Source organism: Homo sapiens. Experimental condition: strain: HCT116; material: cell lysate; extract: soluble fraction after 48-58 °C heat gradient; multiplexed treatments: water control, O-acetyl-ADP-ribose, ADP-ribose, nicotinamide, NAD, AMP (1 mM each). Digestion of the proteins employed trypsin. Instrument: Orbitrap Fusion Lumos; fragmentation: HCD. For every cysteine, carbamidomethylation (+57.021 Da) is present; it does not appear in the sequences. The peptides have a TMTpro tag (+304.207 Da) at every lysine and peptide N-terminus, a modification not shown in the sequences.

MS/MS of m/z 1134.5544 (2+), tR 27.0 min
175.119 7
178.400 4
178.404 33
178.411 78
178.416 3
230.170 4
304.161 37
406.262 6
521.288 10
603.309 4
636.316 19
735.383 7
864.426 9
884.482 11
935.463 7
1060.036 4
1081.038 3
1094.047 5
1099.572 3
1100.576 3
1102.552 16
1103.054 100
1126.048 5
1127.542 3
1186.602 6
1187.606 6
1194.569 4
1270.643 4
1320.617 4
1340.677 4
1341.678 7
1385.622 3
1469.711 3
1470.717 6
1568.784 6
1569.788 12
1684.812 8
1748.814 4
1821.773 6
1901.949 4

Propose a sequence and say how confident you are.
TDDVEAM(ox)SSQPALALDER [99%]

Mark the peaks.
175.119: y1
304.161: y2
603.309: y5
884.482: y8
1099.572: y10
1186.602: y11
406.262: b1
521.288: b2
636.316: b3
735.383: b4
864.426: b5
935.463: b6
1340.677: y13-CH4SO
1568.784: y15-CH4SO
1320.617: b10-CH4SO
1102.552: p-CH4SO^2
1126.048: p-NH3^2
1100.576: y10 13C
1187.606: y11 13C

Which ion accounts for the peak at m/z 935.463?
The ion b6 accounts for m/z 935.463: the first 6 residues (TDDVEA), charge 1+.

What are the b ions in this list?
b1, b2, b3, b4, b5 and b6.